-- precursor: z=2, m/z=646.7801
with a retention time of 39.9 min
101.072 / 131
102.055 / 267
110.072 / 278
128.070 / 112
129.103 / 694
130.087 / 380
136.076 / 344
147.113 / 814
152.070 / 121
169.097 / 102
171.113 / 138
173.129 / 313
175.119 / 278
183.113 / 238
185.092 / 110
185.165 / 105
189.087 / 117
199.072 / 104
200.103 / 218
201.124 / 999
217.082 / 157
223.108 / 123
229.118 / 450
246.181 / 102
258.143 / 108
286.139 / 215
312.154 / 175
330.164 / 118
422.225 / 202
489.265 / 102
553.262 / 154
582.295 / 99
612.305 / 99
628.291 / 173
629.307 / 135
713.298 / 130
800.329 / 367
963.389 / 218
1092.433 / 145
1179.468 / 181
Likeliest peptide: LSEYSC(+57.02)MSSTK (99%)
Chemical formula: C52H85N13O21S2
Monoisotopic mass: 1291.5424 Da
Precursor mass error: +2.5 ppm
Share of listed intensity explained: 66%
Protein match: PDZ domain-containing protein (CELE_F26F4.2, Q19823)
Protein positions: 88-98
Organism: Caenorhabditis elegans
Order taken from the database: S8-T10
Explained peaks:
  102.055 Imm-E
  129.103 y1-H2O
  130.087 y1-NH3
  136.076 Imm-Y
  147.113 y1
  173.129 a2
  183.113 b2-H2O
  189.087 int ST
  199.072 int SE-H2O
  201.124 b2
  217.082 int SE
  312.154 b3-H2O
  330.164 b3
  422.225 y4
  553.262 y5
  713.298 y6
  800.329 y7
  963.389 y8
  1092.433 y9
  1179.468 y10

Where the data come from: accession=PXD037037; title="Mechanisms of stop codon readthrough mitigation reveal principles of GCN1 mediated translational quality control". Species listed for the study: Caenorhabditis elegans and Homo sapiens. Digestion was done with trypsin. Instrument: Q Exactive HF (fragmentation by HCD).